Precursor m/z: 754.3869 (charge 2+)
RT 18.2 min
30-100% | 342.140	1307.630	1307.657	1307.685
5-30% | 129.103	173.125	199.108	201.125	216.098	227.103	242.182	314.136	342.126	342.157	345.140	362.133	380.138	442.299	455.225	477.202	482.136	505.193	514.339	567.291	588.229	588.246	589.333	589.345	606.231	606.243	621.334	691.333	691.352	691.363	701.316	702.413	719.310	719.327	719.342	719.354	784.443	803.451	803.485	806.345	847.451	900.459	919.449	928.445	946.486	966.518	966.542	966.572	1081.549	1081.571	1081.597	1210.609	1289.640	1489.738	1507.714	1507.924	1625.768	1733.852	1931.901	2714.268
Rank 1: LSPEDYTLKVSQAG
Reliability: 99%
Modifications: none
Monoisotopic mass: 1506.7566 Da
Matched intensity: 32%
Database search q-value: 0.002
Taxon: Homo sapiens
Measured neutral mass: 1506.759 Da
Order not shown by the fragments: L1-S2, K9-G14
Labelled peaks: 173.125 [a2] | 201.125 [b2] | 314.136 [internal-SPE] | 342.126 [internal-PED] | 345.140 [y4-NH3] | 442.299 [internal-TLKV] | 505.193 [internal-PEDY] | 589.333 [y6] | 606.243 [internal-PEDYT] | 702.413 [y7] | 719.327 [internal-PEDYTL] | 803.451 [y8] | 806.345 [b7] | 919.449 [b8] | 966.518 [y9] | 1081.549 [y10] | 1210.609 [y11] | 1289.640 [y12-H2O] | 1307.657 [y12]

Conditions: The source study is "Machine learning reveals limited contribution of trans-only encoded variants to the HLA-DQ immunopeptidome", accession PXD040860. Sampled organism(s): Homo sapiens. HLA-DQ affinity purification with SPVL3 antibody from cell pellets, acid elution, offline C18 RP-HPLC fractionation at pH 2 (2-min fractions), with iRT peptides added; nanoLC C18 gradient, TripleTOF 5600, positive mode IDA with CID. Which protease was used? None; the peptides were measured undigested. The mass spectrometer was TripleTOF 5600.